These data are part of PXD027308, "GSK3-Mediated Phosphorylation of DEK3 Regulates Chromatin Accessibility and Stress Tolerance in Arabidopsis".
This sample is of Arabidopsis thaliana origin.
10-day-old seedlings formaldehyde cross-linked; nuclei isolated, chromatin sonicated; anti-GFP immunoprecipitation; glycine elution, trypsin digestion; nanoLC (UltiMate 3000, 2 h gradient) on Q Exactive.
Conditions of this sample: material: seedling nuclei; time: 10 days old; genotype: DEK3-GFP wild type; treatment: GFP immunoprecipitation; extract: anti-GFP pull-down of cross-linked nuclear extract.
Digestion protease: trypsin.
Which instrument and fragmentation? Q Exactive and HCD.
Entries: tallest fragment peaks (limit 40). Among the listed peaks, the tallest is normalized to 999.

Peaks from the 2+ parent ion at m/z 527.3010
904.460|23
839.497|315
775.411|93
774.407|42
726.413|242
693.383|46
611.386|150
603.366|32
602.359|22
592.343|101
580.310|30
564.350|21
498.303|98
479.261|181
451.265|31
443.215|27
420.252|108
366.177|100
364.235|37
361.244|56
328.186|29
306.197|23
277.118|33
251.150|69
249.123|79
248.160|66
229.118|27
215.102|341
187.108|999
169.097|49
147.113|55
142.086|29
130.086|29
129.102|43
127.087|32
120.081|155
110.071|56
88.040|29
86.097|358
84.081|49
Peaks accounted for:
y(1): 147.113
y(2): 248.160
y(3): 361.244
y(4): 498.303
y(5): 611.386
y(5)(2+): 306.197
y(6): 726.413
y(7): 839.497
y(7)(2+): 420.252
b(2): 215.102
b(3): 328.186
b(4): 443.215
y(1)-H2O: 129.102
y(1)-NH3: 130.086
a(1): 88.040
a(2): 187.108
internal-LD: 229.118
internal-IH: 251.150
internal-IHI: 364.235
internal-DIH: 366.177
internal-LDIH: 479.261
imm(K-NH3): 84.081
imm(L/I): 86.097
imm(H): 110.071
First choice: DVLDIHITK
Reliability: near certain
Chemical formula: C47H80N12O15
Theoretical neutral mass: 1052.5866 Da
Precursor mass error: +0.8 ppm
Matched intensity: 81%
Neutral mass: 1052.587 Da
Order not fixed by the main ion series: D1-V2